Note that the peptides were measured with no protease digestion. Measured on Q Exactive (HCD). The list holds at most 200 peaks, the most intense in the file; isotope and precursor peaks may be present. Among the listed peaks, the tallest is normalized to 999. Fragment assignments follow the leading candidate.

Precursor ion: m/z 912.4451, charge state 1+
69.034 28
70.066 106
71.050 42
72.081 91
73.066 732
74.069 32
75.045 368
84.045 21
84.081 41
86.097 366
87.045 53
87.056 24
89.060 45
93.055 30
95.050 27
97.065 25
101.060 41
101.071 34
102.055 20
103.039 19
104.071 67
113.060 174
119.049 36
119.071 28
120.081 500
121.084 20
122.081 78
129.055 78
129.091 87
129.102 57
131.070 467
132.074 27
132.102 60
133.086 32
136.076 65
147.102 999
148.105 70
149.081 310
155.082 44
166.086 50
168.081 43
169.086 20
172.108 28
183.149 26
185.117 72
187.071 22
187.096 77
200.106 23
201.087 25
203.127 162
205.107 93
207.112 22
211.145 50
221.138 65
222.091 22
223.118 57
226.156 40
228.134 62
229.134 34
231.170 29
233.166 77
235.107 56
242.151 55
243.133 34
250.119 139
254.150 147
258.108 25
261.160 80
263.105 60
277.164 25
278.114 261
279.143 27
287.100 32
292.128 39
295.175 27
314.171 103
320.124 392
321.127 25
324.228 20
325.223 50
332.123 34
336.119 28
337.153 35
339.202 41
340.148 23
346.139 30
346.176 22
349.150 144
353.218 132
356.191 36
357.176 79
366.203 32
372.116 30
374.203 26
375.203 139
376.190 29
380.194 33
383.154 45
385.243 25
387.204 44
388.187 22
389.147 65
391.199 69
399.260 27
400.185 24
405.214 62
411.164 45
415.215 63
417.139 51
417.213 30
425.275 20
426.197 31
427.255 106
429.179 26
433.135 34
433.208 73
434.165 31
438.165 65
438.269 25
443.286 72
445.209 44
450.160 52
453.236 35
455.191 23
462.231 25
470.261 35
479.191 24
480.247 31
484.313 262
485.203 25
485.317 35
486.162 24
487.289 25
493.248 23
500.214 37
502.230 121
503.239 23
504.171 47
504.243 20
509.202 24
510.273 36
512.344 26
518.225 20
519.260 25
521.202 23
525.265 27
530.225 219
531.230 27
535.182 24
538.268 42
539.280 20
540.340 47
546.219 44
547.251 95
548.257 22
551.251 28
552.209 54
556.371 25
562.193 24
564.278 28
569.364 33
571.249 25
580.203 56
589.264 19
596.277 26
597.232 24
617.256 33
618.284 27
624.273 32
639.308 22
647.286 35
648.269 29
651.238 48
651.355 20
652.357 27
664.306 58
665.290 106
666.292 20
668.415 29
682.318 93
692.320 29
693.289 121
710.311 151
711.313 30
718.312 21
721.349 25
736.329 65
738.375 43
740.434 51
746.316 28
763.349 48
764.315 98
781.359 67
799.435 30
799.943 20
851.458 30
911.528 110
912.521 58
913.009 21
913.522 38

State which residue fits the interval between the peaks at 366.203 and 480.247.
Difference 114.044, in line with asparagine (N) (residue mass 114.043).

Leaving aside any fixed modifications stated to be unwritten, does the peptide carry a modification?
Nope.

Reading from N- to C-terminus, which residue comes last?
The residue is leucine or isoleucine (L/I).

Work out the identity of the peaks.
86.10 imm. L/I | 87.06 imm. N | 120.08 imm. F | 121.08 imm. F 13C | 132.10 y1+ | 136.08 imm. Y | 292.13 a3+ | 320.12 b3+ | 321.13 b3+ 13C | 349.15 NYA internal | 366.20 y3+ | 375.20 FLN internal | 391.20 LNY internal | 405.21 a4+ | 433.21 b4+ | 462.23 y4-H2O+ | 480.25 y4+ | 530.23 b5-NH3+ | 531.23 b5-NH3+ 13C | 538.27 FLNY internal | 547.25 b5+ | 548.26 b5+ 13C | 682.32 a6+ | 693.29 b6-NH3+ | 710.31 b6+ | 711.31 b6+ 13C

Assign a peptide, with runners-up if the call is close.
{"GDFLNYAL": "98%"}